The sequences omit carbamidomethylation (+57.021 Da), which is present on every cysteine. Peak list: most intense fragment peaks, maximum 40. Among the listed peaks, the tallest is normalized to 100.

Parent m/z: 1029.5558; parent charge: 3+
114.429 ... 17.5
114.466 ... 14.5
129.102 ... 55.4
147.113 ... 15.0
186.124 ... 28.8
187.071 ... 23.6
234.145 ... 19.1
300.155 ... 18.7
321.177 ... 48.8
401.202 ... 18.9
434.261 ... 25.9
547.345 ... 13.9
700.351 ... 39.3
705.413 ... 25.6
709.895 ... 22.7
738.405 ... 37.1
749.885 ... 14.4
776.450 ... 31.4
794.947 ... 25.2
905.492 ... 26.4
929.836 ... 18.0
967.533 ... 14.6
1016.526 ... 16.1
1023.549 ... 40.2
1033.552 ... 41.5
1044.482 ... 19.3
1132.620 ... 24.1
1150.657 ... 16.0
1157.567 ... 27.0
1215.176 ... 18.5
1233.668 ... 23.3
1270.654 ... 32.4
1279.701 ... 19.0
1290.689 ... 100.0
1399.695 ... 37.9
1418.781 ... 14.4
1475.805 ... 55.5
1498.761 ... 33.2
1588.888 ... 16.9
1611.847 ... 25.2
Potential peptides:
1) GELTQEEKELLEVIGKGTVQEAGTLLSSK, near certain
Modifications: none
Calculated mass: 3085.6394 Da
Mass error: +2.0 ppm
Matched intensity: 97%
Bonds covered: 25 of 28
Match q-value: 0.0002
From protein: Ankyrin repeat and MYND domain-containing protein 2 (ANKMY2, Q8IV38)
Species: Homo sapiens
Annotated peaks: 129.102: y1-H2O, 147.113: y1, 186.124: internal GK, 187.071: b2, 234.145: y2, 300.155: b3, 321.177: y3, 401.202: b4, 434.261: y4, 547.345: y5, 700.351: b12^2+, 705.413: y7, 709.895: y14^2+, 738.405: y15^2+, 749.885: b13^2+, 776.450: y8, 794.947: y16^2+, 905.492: y9, 929.836: y26^3+, 967.533: y27^3+, 1016.526: y10-NH3, 1023.549: p-H2O^3+, 1033.552: y10, 1044.482: b9, 1132.620: y11, 1150.657: y22^2+, 1157.567: b10, 1215.176: y23^2+, 1233.668: y12, 1270.654: b11, 1279.701: y24^2+, 1290.689: y13, 1399.695: b12, 1418.781: y14, 1475.805: y15, 1498.761: b13, 1588.888: y16, 1611.847: b14

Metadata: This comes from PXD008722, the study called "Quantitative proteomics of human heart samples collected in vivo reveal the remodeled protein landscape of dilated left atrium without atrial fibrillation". The sample under study is from Homo sapiens. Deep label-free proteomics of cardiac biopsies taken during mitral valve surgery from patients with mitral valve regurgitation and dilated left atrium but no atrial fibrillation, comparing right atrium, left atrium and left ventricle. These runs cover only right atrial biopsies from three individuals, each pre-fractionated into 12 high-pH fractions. Recorded for this sample: material: right atrium biopsy; clinical group: mitral valve regurgitation; fraction: 11. The enzyme used for digestion was trypsin. The measurements used Q Exactive as the mass spectrometer and HCD for fragmentation.